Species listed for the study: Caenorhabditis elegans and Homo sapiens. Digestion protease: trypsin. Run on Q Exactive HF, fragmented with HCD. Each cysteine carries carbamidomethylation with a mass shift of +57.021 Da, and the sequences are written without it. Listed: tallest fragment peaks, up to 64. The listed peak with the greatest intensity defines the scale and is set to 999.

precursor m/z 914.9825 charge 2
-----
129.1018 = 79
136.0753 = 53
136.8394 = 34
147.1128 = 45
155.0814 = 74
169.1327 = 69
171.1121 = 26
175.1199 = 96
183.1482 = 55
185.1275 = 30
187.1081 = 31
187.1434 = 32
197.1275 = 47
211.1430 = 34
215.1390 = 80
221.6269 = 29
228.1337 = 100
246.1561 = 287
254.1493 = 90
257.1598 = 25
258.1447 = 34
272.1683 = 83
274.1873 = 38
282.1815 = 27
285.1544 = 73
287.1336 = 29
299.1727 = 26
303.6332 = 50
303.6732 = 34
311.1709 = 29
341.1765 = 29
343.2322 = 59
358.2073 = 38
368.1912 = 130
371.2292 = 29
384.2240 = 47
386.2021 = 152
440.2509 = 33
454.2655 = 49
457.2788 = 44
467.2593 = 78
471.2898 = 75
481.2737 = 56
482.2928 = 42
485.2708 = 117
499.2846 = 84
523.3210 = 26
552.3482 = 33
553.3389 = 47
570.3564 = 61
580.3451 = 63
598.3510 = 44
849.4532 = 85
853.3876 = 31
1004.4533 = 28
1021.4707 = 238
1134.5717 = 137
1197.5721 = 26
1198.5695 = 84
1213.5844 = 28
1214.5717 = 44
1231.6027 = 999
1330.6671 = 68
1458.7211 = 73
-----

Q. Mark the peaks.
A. 171.1121 is internal AV | 175.1199 is y1 | 183.1482 is internal PL-CO | 187.1434 is a2 | 197.1275 is b2-H2O | 211.1430 is internal PL | 215.1390 is b2 | 228.1337 is internal VGA | 246.1561 is y2 | 254.1493 is b3-H2O | 258.1447 is internal TGV | 282.1815 is internal LPA | 285.1544 is internal GVGA | 343.2322 is a4 | 371.2292 is b4 | 471.2898 is a6 | 481.2737 is b6-H2O | 499.2846 is b6 | 580.3451 is b7-H2O | 598.3510 is b7 | 853.3876 is y8 | 1004.4533 is y10-NH3 | 1021.4707 is y10 | 1134.5717 is y11 | 1213.5844 is y12-H2O | 1214.5717 is y12-NH3 | 1231.6027 is y12 | 1330.6671 is y13 | 1458.7211 is y15

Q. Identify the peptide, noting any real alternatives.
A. ITGVGAVPLPASGNSFDAR
Probability: 0.99

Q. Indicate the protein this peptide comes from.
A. Paraneoplastic antigen Ma3 (PNMA3, Q9UL41, Homo sapiens), residues 360 to 378.

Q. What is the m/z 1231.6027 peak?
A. The ion y12 accounts for m/z 1231.6027: the last 12 residues (PLPASGNSFDAR), charge 1+.